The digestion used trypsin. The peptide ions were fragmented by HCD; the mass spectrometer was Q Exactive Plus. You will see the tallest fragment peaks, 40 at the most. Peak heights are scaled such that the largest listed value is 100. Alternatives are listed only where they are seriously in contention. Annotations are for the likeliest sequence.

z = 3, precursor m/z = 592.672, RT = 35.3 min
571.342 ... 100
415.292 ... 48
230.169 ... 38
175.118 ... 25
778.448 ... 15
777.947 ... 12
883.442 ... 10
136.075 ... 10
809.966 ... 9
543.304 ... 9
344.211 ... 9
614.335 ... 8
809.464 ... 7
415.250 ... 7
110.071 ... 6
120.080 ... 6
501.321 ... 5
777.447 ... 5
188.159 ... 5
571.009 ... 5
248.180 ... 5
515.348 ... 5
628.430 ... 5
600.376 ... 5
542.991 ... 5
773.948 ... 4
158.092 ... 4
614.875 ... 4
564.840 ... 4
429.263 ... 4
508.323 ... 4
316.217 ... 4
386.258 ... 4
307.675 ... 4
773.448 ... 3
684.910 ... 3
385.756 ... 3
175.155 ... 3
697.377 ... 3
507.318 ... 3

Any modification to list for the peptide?
Yes, the peptide bears a TMT 6/10/11-plex tag on the N-terminus, oxidation on M5 and a TMT 6/10/11-plex tag on K11.

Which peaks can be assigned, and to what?
175.118 -> y1 +R, 415.292 -> y5^2+, 508.323 -> y7^2+ +AD, 344.211 -> b1 +[TMT6plex]-N, 415.250 -> b2 +A, 543.304 -> b3 +Q, 614.335 -> b4 +A, 158.092 -> y1-NH3, 515.348 -> y2-NH3, 628.430 -> y3-NH3, 697.377 -> b5-CH4SO, 883.442 -> b7-CH4SO, 316.217 -> a1, 571.342 -> p-CH4SO^3+, 230.169 -> cleaved tag

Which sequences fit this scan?
[TMT6plex]-NAQAM[Oxidation]ADALLK[TMT6plex]R
Confidence in the match: 90%

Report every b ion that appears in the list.
b1, b2, b3 and b4.

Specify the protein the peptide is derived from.
Serine hydroxymethyltransferase, mitochondrial (Shmt2, Q9CZN7), residues 357 to 368.

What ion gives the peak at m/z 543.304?
Ion b3 is the peak at m/z 543.304: the first 3 residues (NAQ), charge 1+.